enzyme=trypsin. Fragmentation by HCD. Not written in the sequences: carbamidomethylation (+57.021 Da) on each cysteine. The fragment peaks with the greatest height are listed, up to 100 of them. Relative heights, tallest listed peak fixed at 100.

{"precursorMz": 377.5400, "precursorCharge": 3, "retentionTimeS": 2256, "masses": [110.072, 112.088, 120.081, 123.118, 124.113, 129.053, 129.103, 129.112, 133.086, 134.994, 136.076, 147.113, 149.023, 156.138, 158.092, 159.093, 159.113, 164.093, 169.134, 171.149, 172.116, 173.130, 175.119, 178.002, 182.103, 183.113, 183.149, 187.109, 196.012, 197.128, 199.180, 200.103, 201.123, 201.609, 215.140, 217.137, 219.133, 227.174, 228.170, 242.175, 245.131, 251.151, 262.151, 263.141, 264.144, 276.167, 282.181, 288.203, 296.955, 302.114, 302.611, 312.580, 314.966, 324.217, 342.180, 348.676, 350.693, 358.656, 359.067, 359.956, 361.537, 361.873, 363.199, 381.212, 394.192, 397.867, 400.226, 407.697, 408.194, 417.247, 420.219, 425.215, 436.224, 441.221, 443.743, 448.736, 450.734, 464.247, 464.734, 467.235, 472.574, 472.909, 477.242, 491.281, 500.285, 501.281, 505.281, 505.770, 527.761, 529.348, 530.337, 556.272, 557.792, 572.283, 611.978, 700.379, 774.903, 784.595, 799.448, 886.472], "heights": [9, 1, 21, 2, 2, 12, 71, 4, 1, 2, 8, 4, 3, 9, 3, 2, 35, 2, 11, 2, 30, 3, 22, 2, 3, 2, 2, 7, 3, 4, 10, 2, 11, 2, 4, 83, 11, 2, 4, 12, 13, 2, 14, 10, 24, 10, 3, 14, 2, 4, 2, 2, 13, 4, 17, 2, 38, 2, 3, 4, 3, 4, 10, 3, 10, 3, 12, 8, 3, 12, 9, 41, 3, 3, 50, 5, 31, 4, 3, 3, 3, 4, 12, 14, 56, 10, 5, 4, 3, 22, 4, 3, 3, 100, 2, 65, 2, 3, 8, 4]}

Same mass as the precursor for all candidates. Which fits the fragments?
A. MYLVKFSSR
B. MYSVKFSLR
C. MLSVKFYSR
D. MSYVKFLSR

Best fit: C

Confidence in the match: 0.99
Assignments:
imm. R-NH3 112.088
imm. F 120.081
imm. Y 136.076
y1-NH3 158.092
SV-CO internal 159.113
LS-CO internal 173.130
y1 175.119
LS-H2O internal 183.113
SV internal 187.109
LS internal 201.123
a2 217.137
VK internal 228.170
b2 245.131
y2 262.151
y5-NH3++ 342.180
y5++ 350.693
y6++ 400.226
y3 425.215
y7++ 443.743
y8-H2O++ 491.281
y8++ 500.285
y4 572.283
y5 700.379
y6 799.448
y7 886.472